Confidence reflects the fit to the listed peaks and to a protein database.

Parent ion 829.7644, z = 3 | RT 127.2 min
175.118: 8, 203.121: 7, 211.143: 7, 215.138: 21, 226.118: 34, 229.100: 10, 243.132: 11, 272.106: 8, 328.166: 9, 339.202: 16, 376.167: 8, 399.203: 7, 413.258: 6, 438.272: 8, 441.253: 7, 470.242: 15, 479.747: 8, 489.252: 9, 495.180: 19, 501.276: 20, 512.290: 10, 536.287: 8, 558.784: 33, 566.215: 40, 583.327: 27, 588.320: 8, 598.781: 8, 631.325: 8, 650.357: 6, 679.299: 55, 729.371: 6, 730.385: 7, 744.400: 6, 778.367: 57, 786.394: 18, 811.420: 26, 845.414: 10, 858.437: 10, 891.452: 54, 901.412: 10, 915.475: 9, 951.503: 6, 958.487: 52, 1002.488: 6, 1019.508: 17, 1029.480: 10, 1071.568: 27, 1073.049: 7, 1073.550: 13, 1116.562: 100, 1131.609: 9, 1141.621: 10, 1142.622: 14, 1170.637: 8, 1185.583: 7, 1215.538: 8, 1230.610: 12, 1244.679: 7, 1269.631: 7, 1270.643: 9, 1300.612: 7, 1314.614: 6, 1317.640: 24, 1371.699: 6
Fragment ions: 175.118 [y1], 495.180 [y3], 566.215 [y4], 679.299 [y5], 778.367 [y6], 891.452 [y7], 1019.508 [y8], 1116.562 [y9], 558.784 [y9^2], 1230.610 [y10], 1317.640 [y11], 1073.550 [y19^2], 211.143 [b2], 441.253 [b4], 512.290 [b5], 583.327 [b6], 811.420 [b8], 958.487 [b9], 1071.568 [b10], 1170.637 [b11], 1371.699 [b13], 1002.488 [y8-NH3], 1300.612 [y11-NH3], 413.258 [a4], 226.118 [internal-PQ], 229.100 [internal-PM], 328.166 [internal-PMV], 339.202 [internal-PQL], 376.167 [internal-PMF], 399.203 [internal-PMVA], 438.272 [internal-PQLV], 470.242 [internal-PMVAA], 489.252 [internal-PMFL], 588.320 [internal-PMFLV]
First choice: LPMVAAPMFLVSNPQLVLAC[Carbamidomethyl]C[Carbamidomethyl]R - 0.99
PTMs: carbamidomethylation on C20 and carbamidomethylation on C21 | Elemental formula: C110H183N29O28S4 | Precursor error: +1.7 ppm | Bond coverage: 18 of 21 | Protein match: Uncharacterized protein (PA0660, Q9I5R1) | Position in protein: 13-34 | Organism: Pseudomonas aeruginosa | Order not fixed by the main ion series: L1-P2, P7-M8

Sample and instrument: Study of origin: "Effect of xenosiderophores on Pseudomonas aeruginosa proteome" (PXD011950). The sample under study is from Pseudomonas aeruginosa PAO1. Experimental condition: strain: PAO1; material: cell lysate; medium: iron-starvation medium. Peptides were generated by digestion with trypsin. The mass spectrometer used for acquisition was Q Exactive.